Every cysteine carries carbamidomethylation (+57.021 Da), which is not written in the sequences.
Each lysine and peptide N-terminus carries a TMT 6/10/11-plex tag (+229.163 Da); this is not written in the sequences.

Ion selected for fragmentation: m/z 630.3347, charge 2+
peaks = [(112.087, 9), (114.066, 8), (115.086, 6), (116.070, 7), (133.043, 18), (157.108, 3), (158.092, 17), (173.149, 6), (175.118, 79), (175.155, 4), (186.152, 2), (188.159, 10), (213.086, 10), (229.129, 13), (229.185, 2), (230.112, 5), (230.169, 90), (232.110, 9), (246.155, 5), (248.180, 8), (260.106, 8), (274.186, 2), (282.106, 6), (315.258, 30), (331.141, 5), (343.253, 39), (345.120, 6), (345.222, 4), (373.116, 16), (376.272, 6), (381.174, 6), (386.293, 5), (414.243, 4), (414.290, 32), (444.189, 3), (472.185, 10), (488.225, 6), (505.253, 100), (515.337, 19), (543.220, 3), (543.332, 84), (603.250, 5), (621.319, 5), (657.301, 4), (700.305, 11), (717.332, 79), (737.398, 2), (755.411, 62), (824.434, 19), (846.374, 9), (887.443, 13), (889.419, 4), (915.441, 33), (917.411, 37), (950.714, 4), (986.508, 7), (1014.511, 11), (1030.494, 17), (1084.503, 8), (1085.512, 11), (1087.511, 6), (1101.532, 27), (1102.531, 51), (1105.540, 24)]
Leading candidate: LAEPDCVAR
Assignment confidence: very high
Also possible: none
PTMs: only the fixed ones
Formula: C50[13C]4H91N14[15N]O17S
Error: +0.5 ppm
Intensity explained: 76%
Source protein: adenylate kinase (CHLRE_12g519950v5, A0A2K3D425)
Taxon: Chlamydomonas reinhardtii
Annotation: 175.118 y1 +R; 246.155 y2 +A; 345.222 y3 +V; 505.253 y4 +C; 717.332 y6 +PD; 846.374 y7 +E; 917.411 y8 +A; 343.253 b1 +L; 414.290 b2 +A; 543.332 b3 +E; 755.411 b5 +PD; 915.441 b6 +C; 1014.511 b7 +V; 157.108 y1-H2O; 158.092 y1-NH3; 229.129 y2-NH3; 488.225 y4-NH3; 603.250 y5-NH3; 700.305 y6-NH3; 737.398 b5-H2O; 315.258 a1; 386.293 a2; 515.337 a3; 887.443 a6; 986.508 a7; 213.086 internal PD; 232.110 internal CV-CO; 260.106 internal CV; 331.141 internal CVA; 373.116 internal PDC; 472.185 internal PDCV; 543.220 internal PDCVA; 112.087 immonium R-NH3; 133.043 immonium C(cam); 230.169 tag ion

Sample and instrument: The sample is from Chlamydomonas reinhardtii. Sample conditions: method: TMT 6-plex, Q Exactive Plus. Protease for the digest: trypsin. The experiment used HCD for fragmentation.